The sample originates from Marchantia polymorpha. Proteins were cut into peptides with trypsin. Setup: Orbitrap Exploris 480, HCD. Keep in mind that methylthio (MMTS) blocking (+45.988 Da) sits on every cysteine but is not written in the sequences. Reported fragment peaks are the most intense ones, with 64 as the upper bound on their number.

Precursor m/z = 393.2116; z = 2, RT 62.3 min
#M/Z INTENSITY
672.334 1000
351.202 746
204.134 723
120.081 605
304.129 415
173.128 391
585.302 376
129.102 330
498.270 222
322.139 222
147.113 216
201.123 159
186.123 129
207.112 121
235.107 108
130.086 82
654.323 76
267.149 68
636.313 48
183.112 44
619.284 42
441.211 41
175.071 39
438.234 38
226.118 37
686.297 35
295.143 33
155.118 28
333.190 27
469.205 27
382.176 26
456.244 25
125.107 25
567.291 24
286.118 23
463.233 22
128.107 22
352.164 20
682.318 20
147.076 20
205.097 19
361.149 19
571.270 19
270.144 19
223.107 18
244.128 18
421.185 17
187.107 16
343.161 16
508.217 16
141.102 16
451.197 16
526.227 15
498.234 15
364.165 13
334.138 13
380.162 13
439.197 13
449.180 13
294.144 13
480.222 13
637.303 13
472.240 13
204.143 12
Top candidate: ISSFFGK
Match confidence: fair, 80%
Lower-ranked matches: LSSFFGK, speculative, 15%
Leucine and isoleucine cannot be told apart here.
Peaks accounted for for the first candidate:
mz,ion
120.081,imm. F
129.102,y1-H2O
130.086,y1-NH3
147.076,int(SS-CO)
147.113,y1
173.128,a2
175.071,int(SS)
183.112,b2-H2O
186.123,y2-H2O
187.107,y2-NH3
201.123,b2
204.134,y2
205.097,int(FG)
207.112,int(SF-CO)
235.107,int(SF)
267.149,int(FF-CO)
270.144,b3-H2O
295.143,int(FF)
304.129,int(SSF-H2O)
322.139,int(SSF)
333.190,y3-H2O
351.202,y3
352.164,int(FFG)
364.165,int(SFF-H2O)
382.176,int(SFF)
439.197,int(SFFG)
469.205,int(SSFF)
498.270,y4
567.291,y5-H2O
585.302,y5
654.323,y6-H2O
672.334,y6